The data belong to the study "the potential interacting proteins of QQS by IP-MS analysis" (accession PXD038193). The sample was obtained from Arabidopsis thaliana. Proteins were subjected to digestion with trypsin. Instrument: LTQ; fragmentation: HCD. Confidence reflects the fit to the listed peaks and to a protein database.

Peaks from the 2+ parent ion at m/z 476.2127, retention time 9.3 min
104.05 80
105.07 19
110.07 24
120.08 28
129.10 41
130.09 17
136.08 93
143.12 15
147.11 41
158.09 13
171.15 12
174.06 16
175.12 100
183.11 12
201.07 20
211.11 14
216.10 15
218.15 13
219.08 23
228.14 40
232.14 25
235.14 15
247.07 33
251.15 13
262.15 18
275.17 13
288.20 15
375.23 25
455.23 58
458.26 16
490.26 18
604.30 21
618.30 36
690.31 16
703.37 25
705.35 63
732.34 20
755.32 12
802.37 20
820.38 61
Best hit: MDTNDSLR (0.99)
Modified residues: none
Formula: C36H62N12O16S
Calculated mass: 950.4127 Da
Precursor error: -2.0 ppm
Intensity explained: 42%
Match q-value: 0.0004
Observed mass: 950.411 Da
Residues the ladder does not order: none
Peak annotations: 104.05 immonium M, 158.09 y1-NH3, 175.12 y1, 216.10 internal-TN, 219.08 a2, 247.07 b2, 288.20 y2, 375.23 y3, 490.26 y4, 604.30 y5, 705.35 y6, 802.37 y7-H2O, 820.38 y7